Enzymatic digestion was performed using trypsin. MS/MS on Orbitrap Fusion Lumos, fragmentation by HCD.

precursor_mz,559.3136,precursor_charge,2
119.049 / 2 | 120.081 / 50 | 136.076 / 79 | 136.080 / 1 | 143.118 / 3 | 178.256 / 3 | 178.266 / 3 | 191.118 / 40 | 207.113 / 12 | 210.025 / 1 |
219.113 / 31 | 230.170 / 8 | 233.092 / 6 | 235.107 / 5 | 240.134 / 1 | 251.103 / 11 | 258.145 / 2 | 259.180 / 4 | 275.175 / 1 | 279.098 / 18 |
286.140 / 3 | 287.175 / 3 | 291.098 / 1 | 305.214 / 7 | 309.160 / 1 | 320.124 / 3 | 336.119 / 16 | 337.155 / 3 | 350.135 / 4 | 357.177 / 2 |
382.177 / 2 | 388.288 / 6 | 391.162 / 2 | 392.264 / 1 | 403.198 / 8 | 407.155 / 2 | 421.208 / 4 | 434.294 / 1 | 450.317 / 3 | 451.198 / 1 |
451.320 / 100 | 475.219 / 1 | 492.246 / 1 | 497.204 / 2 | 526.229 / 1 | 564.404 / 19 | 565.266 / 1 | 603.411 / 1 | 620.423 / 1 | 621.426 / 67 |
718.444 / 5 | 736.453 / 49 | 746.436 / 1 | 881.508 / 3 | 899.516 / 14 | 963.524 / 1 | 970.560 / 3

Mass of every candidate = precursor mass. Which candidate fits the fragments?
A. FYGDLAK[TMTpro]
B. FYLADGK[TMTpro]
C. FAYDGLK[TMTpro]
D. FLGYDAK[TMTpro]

FAYDGLK[TMTpro], listed as C. b and y ion matches: 2 for A, 2 for B, 9 for C and 2 for D.

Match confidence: very strong, 99%
Matched peaks: y1 451.320, y2 564.404, y3 621.426, y4 736.453, y5 899.516, y6 970.560, b2 219.113, b3 382.177, b4 497.204, y1-NH3 434.294, y3-H2O 603.411, y4-H2O 718.444, y5-H2O 881.508, a2 191.118, internal AY-CO 207.113, internal AY 235.107, internal YD-CO 251.103, internal YD 279.098, internal DGL 286.140, internal YDG 336.119, internal AYD 350.135, internal AYDG 407.155, immonium F 120.081, immonium Y 136.076, whole tag 305.214